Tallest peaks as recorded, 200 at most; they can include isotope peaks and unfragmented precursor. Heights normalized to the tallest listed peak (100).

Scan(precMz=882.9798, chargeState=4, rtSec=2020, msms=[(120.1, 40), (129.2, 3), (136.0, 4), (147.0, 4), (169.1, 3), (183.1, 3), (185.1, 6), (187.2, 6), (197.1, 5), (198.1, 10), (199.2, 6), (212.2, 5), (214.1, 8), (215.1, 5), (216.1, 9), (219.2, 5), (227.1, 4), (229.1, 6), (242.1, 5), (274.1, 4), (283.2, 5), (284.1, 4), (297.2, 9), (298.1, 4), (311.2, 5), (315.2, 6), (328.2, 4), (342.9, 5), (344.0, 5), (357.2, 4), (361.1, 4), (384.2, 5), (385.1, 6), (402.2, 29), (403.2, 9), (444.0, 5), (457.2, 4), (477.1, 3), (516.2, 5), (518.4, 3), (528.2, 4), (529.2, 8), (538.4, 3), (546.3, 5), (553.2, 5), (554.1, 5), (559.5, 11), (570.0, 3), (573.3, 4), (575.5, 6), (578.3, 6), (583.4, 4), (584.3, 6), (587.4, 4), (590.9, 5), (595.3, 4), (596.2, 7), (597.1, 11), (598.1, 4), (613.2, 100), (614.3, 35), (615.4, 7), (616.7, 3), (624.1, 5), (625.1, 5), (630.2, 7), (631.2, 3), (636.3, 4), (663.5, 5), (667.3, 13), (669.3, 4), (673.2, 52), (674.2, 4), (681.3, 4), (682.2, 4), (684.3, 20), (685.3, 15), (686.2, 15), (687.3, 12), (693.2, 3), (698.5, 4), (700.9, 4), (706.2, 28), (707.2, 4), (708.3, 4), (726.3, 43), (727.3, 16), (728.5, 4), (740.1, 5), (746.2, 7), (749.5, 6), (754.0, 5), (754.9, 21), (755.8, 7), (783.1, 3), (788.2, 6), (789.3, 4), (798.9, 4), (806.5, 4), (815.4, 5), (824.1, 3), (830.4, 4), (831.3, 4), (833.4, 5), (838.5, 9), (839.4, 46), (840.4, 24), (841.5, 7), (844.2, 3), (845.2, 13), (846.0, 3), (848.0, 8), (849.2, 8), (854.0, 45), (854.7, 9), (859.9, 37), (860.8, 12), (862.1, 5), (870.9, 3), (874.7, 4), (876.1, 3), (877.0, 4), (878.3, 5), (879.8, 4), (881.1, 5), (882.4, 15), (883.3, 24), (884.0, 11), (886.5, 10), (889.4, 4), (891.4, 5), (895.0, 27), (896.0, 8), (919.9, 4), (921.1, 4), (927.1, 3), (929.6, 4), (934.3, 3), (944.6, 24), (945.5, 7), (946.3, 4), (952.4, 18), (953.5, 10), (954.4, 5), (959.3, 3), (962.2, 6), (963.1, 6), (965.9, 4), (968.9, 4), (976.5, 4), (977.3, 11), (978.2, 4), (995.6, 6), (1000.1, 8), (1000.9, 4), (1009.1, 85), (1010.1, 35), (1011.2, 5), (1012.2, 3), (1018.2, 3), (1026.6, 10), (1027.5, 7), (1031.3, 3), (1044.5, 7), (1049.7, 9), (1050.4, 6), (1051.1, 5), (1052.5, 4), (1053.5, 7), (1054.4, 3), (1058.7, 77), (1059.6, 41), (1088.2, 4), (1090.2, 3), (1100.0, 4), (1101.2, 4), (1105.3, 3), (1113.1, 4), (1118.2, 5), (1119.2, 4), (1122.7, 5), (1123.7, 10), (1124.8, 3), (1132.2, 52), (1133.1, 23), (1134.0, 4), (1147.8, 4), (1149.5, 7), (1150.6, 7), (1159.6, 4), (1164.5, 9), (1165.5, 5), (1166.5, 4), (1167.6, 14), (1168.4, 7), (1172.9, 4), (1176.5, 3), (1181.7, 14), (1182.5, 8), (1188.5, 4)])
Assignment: QIC(cam)SSVRPVHPVM(ox)PALVEVFVNTLIIPNPTGK [almost certain, 99%]
Mods: carbamidomethylation on C3 and oxidation on M13
Theoretical neutral mass: 3527.8997 Da
Error: -2.7 ppm
Share of listed intensity explained: 45%
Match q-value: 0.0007
Protein match: Integrator complex subunit 2 (IntS2, Q9VX31)
Location: 529-560
Taxon: Drosophila melanogaster
Stretches of unproven order: Q1-I2, C3-R7, P8-H10, P11-A15, P29-G31
Interpreted peaks: {"120.1": "imm F", "147.0": "y1", "214.1": "a2", "242.1": "b2", "402.2": "y4", "403.2": "y4 M+1", "516.2": "y5", "597.1": "b16^3", "613.2": "y6", "614.3": "y6 M+1", "673.2": "b18^3", "706.2": "b19^3", "726.3": "y7", "727.3": "y7 M+1", "831.3": "b7", "838.5": "b15^2", "839.4": "y8", "840.4": "y8 M+1", "859.9": "b23^3", "895.0": "b16^2", "944.6": "b17^2", "952.4": "y9", "953.5": "y9 M+1", "1009.1": "b18^2", "1049.7": "b19-H2O^2", "1053.5": "y10", "1054.4": "y10 M+1", "1058.7": "b19^2", "1132.2": "b20^2", "1164.5": "b10", "1165.5": "b10 M+1", "1167.6": "y11", "1168.4": "y11 M+1", "1181.7": "b21^2"}

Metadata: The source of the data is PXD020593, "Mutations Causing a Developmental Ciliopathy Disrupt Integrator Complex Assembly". Species in the dataset: Drosophila melanogaster and Homo sapiens. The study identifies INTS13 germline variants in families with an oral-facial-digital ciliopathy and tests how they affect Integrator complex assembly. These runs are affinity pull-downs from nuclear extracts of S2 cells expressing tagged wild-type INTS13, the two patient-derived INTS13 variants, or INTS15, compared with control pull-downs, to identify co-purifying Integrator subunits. Protease used: trypsin. Instrument for these spectra: Orbitrap Fusion. Fragments were measured at unit resolution, so match them within 0.5 m/z.